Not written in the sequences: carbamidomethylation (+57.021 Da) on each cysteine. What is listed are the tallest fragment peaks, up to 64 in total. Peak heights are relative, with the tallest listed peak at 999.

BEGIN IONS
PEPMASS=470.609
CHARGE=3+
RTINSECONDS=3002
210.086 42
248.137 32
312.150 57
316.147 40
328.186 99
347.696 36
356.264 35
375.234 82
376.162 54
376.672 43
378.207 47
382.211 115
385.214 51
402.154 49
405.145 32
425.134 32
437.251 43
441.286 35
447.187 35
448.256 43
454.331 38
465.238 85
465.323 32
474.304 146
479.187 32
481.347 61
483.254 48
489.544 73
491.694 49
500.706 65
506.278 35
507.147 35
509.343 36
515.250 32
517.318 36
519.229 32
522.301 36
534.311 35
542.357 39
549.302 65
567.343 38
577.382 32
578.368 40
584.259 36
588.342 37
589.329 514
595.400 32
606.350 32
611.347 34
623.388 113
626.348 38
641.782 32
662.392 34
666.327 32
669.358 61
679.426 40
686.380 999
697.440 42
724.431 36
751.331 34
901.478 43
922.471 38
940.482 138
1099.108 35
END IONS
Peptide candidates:
- KIPIGNTPDVLSR (99%)
Share of listed intensity explained: 56%; Backbone bonds with an ion: 6 of 12; From protein: Glyoxylate/hydroxypyruvate reductase B (SAMN05444388_11384, A0A1M5UBF2); Location: 90-102; Species: Flavobacterium johnsoniae; Neutral mass: 1408.805 Da; Order not shown by the fragments: K1-G5, L11-R13
Interpreted peaks: 328.19 DVL internal | 375.23 y3 | 382.21 PIGN internal | 385.21 y7-H2O(2+) | 474.30 y4 | 481.35 a5 | 483.25 PIGNT internal | 509.34 b5 | 589.33 y5 | 623.39 b6 | 669.36 y6-NH3 | 686.38 y6 | 724.43 b7 | 901.48 y8 | 940.48 y9-H2O

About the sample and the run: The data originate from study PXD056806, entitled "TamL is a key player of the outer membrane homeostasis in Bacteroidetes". The sample analysed here came from Flavobacterium johnsoniae. Experimental condition: medium: CYE medium. The digest was prepared with trypsin. The instrument in this experiment was timsTOF Pro.